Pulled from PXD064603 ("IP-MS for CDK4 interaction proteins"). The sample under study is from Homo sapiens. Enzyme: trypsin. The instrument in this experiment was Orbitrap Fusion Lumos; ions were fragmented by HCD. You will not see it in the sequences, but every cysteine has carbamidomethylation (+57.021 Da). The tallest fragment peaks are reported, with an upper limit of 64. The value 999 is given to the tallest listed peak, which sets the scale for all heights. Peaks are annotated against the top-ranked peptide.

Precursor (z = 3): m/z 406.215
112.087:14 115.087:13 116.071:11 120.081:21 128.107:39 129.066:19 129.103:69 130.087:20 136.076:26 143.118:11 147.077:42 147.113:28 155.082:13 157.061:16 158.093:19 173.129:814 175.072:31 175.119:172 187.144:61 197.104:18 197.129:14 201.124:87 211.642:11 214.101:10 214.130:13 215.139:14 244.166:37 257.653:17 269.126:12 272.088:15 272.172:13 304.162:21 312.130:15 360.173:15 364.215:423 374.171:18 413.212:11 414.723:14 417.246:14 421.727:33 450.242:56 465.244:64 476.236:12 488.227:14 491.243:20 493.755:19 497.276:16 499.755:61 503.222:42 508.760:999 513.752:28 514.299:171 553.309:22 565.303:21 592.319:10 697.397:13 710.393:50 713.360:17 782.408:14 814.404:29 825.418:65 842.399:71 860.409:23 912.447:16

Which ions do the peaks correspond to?
y1 = 175.12, y2 = 304.16, y3 = 417.25, y4 = 514.30, y4²⁺ = 257.65, y6²⁺ = 364.22, y7²⁺ = 421.73, y8²⁺ = 465.24, y9²⁺ = 508.76, y10²⁺ = 565.30, b2 = 201.12, y1-NH3 = 158.09, y4-NH3 = 497.28, y6-NH3 = 710.39, y7-NH3 = 825.42, y7-NH3²⁺ = 413.21, y8-NH3 = 912.45, y9-H2O²⁺ = 499.76, a2 = 173.13, internal SS-CO = 147.08, internal SS-H2O = 157.06, internal SS = 175.07, internal GR = 214.13, imm R-NH3 = 112.09

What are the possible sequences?
1. SISSDGRPLER	99%